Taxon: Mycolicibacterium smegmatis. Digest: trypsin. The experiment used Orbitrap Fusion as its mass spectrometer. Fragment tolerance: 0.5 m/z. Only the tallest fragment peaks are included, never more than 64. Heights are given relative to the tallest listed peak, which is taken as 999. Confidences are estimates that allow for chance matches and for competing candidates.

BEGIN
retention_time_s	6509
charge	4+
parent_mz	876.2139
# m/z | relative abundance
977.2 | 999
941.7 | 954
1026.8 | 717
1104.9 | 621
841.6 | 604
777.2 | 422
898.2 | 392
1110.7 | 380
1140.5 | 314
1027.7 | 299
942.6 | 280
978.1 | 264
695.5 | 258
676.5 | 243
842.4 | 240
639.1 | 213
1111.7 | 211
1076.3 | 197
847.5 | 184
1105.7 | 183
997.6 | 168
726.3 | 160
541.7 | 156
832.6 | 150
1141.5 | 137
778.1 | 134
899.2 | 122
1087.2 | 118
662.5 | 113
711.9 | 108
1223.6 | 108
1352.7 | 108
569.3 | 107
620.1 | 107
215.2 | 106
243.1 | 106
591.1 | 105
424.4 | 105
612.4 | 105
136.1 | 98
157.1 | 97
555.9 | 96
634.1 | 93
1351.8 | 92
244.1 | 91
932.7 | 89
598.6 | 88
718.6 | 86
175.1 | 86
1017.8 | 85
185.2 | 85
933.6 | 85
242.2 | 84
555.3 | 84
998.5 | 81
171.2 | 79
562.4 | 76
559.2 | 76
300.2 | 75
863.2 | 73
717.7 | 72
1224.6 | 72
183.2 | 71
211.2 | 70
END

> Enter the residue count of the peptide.
The peptide is 33 residues long.

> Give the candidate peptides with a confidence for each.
{"LELGVHQYGLLAGVVASIEYLSNLDEAASGTRR": 0.99}

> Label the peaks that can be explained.
136.1 imm. Y | 157.1 y_1-H2O | 175.1 y_1 | 215.2 a_2 | 243.1 b_2 | 424.4 y_8++ | 555.9 b_10++ | 559.2 y_5-NH3 | 612.4 b_11++ | 639.1 y_12++ or b_12-H2O++ | 676.5 b_13++ | 695.5 y_13++ | 718.6 y_7 | 726.3 b_14++ | 777.2 y_14++ | 841.6 y_15++ | 847.5 y_8 | 898.2 y_16++ | 932.7 y_17-H2O++ | 941.7 y_17++ | 977.2 y_18++ | 997.6 b_9 | 998.5 b_9 13C | 1026.8 y_19++ | 1076.3 y_20++ | 1104.9 y_21++ | 1110.7 b_10 | 1111.7 b_10 13C | 1140.5 y_22++ | 1223.6 b_11 | 1224.6 b_11 13C | 1351.8 b_13

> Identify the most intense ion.
The peak at m/z 977.2 belongs to y_18++, i.e. the last 18 residues (ASIEYLSNLDEAASGTRR), charge 2+.